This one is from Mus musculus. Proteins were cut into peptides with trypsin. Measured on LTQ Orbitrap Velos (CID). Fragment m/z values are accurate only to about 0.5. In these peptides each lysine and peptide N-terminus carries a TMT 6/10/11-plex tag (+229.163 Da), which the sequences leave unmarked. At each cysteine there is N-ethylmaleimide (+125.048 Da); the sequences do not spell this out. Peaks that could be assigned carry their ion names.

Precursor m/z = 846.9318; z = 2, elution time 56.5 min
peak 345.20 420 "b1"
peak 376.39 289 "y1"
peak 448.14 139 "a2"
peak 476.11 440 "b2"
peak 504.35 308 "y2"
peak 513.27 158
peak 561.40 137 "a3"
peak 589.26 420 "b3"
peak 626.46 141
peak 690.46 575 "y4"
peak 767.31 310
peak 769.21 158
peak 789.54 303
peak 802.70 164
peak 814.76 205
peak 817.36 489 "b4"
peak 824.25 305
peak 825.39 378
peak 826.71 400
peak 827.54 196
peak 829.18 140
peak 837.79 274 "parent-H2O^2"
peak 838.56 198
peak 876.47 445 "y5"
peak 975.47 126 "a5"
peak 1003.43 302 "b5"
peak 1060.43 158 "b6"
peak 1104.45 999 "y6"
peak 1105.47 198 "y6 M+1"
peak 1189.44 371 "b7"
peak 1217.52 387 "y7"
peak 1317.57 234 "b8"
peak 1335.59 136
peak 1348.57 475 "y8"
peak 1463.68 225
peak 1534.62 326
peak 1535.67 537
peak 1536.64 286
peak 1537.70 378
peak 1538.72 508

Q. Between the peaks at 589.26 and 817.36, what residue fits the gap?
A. Measured gap 228.10 versus residue mass 228.06: a match to cysteine (C) with N-ethylmaleimide.

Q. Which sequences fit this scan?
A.
1. DMICWGEQK	0.99

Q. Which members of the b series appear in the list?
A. b1, b2, b3, b4, b5, b6, b7 and b8.

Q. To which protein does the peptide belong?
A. Phosphomevalonate kinase (Pmvk, Q9D1G2), residues 75 to 83.

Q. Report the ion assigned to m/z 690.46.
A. The ion y4 accounts for m/z 690.46: the last 4 residues (GEQK), charge 1+.